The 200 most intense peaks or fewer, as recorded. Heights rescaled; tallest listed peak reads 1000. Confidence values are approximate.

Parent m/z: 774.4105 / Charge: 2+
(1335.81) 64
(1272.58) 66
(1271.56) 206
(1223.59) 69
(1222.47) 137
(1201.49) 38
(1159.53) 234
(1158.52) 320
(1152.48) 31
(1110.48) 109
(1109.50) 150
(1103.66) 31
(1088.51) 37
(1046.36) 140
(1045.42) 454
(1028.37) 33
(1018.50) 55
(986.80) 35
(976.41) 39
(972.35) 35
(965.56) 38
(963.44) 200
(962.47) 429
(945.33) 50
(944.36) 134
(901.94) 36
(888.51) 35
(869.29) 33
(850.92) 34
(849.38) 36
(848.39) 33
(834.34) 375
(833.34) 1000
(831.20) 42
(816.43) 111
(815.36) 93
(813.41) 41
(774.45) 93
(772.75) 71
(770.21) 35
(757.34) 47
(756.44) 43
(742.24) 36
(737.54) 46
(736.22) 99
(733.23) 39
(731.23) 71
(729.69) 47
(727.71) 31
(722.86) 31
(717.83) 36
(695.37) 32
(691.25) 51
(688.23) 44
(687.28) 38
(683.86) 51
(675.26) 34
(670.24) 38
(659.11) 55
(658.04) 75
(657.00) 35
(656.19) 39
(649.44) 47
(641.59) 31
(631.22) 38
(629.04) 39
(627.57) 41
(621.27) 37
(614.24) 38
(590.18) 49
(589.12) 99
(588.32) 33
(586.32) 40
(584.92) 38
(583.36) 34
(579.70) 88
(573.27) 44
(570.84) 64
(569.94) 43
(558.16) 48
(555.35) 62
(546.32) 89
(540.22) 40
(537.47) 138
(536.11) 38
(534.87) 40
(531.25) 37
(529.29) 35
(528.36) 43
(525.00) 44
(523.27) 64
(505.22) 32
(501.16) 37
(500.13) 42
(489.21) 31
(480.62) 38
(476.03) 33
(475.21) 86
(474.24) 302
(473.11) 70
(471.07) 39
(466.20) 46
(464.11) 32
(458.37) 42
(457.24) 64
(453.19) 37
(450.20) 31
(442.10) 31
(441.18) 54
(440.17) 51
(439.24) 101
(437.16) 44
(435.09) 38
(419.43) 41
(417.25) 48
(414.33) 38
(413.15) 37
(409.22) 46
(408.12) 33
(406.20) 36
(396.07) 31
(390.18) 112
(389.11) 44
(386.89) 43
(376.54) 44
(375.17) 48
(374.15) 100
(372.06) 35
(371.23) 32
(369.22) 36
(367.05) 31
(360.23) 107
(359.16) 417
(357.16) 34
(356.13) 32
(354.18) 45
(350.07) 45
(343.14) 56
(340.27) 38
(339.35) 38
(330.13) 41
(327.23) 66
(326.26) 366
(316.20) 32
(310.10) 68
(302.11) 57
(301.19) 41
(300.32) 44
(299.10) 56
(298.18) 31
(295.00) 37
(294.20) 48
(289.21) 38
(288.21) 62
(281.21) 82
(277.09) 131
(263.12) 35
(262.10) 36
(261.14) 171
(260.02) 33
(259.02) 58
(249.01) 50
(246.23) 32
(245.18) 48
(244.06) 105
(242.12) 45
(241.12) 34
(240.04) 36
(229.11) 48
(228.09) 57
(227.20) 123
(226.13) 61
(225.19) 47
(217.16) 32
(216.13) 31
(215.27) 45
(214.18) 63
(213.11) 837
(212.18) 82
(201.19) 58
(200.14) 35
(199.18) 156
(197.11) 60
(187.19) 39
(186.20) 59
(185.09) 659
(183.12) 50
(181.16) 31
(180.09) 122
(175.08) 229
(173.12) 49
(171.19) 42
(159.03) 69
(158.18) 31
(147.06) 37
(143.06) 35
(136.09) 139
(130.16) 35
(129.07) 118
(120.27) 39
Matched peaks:
175.08	y1
185.09	a2
213.11	b2
288.21	y2
298.18	a3
326.26	b3
359.16	y3
360.23	y3 iso1
439.24	b4
457.24	y4-NH3
474.24	y4
475.21	y4 iso1
546.32	y9-H2O^2
586.32	b5
589.12	y5
590.18	y5 iso1
736.22	y6
815.36	y7-H2O
816.43	y7-NH3
833.34	y7
834.34	y7 iso1
944.36	y8-H2O
962.47	y8
963.44	y8 iso1
1109.50	y9
1110.48	y9 iso1
1222.47	y10
1223.59	y10 iso1
Suggested sequence: LVILM[Oxidation]EPFDDALR 0.99
Modified residues: oxidation on M5 | Molecular formula: C70H114N16O21S | Matched intensity: 40% | Cleavages seen: 11 of 12 | Species: Rattus norvegicus | Neutral mass: 1546.806 Da | Order not shown by the fragments: L1-V2

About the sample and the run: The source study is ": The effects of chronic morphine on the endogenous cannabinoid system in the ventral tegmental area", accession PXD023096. The sample under study is from Rattus norvegicus. Sample conditions: strain: Sprague Dawley; material: ventral tegmental area tissue; extract: RIPA lysate, SDS-PAGE in-gel trypsin digest. Note that the instrument was Orbitrap Fusion Lumos. Fragment tolerance: 0.5 m/z.